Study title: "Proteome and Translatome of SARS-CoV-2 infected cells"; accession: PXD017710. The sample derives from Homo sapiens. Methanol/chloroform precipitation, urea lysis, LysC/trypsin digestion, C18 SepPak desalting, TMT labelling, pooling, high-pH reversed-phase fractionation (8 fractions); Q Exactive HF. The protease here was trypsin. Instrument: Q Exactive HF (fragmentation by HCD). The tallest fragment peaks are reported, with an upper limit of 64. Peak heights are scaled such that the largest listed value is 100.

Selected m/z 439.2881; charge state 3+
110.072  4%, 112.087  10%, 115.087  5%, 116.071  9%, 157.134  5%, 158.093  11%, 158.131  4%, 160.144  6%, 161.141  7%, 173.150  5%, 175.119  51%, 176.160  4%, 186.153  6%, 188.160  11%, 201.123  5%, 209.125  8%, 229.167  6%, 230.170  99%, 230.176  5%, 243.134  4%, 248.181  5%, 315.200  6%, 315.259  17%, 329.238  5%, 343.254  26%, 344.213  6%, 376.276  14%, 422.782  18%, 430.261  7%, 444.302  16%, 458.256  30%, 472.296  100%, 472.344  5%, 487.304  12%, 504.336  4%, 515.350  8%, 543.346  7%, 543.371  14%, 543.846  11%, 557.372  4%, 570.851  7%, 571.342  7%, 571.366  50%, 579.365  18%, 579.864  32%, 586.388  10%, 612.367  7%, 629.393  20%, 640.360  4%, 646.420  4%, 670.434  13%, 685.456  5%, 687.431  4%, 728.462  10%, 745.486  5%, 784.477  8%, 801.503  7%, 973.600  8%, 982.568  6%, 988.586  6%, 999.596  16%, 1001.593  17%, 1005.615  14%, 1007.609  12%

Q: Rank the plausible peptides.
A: (+229.16)-LEVVNK(+229.16)R (99%)

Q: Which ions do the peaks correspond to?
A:
175.119	y1
646.420	y3
745.486	y4
422.782	y5 2+
973.600	y6
487.304	y6 2+
343.254	b1
472.296	b2
571.366	b3
670.434	b4
784.477	b5
158.093	y1-NH3
515.350	y2-NH3
629.393	y3-NH3
315.200	y3-NH3 2+
728.462	y4-NH3
315.259	a1
444.302	a2
543.371	a3
112.087	R-NH3 immonium
230.170	whole tag

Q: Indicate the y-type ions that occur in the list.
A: y1, y3, y4, y5 and y6.

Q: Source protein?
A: Mitochondrial inner membrane m-AAA protease component AFG3L2 (AFG3L2, Q9Y4W6), residues 188 to 194.

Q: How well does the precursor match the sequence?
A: The theoretical m/z is 439.2869, which gives an error of +2.7 ppm.

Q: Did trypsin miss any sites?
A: 1 in total, after K6.